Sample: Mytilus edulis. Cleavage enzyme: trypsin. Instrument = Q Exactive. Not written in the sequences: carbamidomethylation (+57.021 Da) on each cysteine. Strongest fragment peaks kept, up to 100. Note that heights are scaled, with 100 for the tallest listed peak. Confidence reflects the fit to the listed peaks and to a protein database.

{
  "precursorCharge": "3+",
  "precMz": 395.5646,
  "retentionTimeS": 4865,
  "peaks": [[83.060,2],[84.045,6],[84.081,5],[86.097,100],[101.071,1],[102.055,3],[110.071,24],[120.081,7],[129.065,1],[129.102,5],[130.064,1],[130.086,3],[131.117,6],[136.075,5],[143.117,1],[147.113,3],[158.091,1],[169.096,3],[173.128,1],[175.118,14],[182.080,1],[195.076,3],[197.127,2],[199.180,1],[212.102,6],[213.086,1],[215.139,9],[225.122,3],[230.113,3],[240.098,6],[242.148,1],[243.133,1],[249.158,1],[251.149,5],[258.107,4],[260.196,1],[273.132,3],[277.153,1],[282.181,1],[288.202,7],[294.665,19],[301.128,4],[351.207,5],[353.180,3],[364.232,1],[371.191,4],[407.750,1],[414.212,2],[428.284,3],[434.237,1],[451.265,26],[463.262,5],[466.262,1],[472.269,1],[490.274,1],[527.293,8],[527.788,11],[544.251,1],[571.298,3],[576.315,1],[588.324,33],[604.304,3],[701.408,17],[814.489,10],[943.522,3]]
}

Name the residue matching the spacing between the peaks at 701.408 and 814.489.
Subtraction gives 113.081, which matches the residue mass of leucine or isoleucine (L/I) (113.084).

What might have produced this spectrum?
ELQLLDAARR
Assignment confidence: very likely, 95%

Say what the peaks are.
* 84.045 = imm E-H2O
* 86.097 = imm L/I
* 101.071 = imm Q
* 102.055 = a1
* 158.091 = y1-NH3
* 175.118 = y1
* 215.139 = a2
* 225.122 = b2-H2O
* 242.148 = internal LQ
* 243.133 = b2
* 258.107 = internal DAA
* 294.665 = y5^2
* 351.207 = y6^2
* 353.180 = b3-H2O
* 371.191 = b3
* 407.750 = y7^2
* 414.212 = internal DAAR
* 463.262 = y8-NH3^2
* 466.262 = b4-H2O
* 571.298 = y5-NH3
* 588.324 = y5
* 701.408 = y6
* 814.489 = y7

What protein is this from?
TBC1 domain family member 31 (MEDL_61076, A0A8S3V459), residues 165 to 174.

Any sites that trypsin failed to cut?
Number missed: 1, directly after R9.